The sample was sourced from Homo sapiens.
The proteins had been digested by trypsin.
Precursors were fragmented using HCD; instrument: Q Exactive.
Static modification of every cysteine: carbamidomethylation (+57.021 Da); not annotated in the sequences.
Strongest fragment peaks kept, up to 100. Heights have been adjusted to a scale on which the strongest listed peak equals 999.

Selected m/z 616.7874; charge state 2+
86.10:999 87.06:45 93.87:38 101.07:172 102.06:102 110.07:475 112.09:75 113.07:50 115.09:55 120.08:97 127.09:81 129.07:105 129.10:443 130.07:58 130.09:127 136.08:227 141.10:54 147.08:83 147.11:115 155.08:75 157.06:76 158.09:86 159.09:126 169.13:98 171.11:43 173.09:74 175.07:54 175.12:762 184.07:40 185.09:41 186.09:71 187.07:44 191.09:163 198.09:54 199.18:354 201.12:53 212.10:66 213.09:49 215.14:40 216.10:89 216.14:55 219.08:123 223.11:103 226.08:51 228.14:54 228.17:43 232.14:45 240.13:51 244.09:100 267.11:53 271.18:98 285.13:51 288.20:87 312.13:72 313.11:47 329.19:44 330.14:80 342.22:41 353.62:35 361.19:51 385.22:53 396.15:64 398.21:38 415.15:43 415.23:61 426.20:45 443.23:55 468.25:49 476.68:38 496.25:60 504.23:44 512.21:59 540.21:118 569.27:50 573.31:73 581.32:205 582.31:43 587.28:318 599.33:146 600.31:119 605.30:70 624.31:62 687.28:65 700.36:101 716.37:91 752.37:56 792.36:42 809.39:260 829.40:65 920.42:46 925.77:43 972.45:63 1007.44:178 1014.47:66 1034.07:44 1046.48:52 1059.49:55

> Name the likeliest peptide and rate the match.
M(ox)AGQEIPEEGR (firm, 99%)

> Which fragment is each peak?
y1 = 175.12, y2 = 232.14, y3 = 361.19, y5 = 587.28, y6 = 700.36, y7 = 829.40, y9 = 1014.47, b2 = 219.08, y1-NH3 = 158.09, y5-H2O = 569.27, y5-H2O 2+ = 285.13, b2-CH4SO = 155.08, b3-CH4SO = 212.10, a2 = 191.09, imm. L/I = 86.10, imm. Q = 101.07, imm. E = 102.06, imm. R-NH3 = 112.09

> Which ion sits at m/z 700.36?
The signal at m/z 700.36 is annotated y6: the last 6 residues (IPEEGR), charge 1+.

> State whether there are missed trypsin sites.
None were missed.

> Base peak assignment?
At m/z 86.10: imm. L/I, corresponding to the immonium ion of leucine or isoleucine.

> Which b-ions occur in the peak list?
b2.